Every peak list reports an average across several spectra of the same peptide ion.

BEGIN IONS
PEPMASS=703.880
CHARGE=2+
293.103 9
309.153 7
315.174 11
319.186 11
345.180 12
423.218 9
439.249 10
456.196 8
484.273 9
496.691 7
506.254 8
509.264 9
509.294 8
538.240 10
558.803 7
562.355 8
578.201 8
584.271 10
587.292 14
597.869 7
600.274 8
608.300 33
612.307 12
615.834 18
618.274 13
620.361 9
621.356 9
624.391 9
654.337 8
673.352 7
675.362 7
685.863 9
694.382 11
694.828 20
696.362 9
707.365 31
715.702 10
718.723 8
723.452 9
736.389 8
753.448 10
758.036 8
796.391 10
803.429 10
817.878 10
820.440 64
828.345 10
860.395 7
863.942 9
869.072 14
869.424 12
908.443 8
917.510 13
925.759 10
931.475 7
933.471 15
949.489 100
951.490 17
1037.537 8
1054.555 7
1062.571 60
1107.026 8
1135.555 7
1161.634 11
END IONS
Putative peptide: GTSVLEIVNAFEK
Match confidence: 0.99
PTMs: none; Molecular formula: C63H103N15O21; Theoretical neutral mass: 1405.7453 Da; Share of listed intensity explained: 44%
Identified fragments:
y8	949.489
y7	820.440
y9	1062.571
y5	608.300
y6	707.365
y11-H2O^2	615.834
b6	587.292
b4	345.180
y10	1161.634
y7-NH3	803.429
y3	423.218
y12^2	675.362
y8-H2O	931.475

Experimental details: The sample was sourced from Zea mays. Frag. method: CID.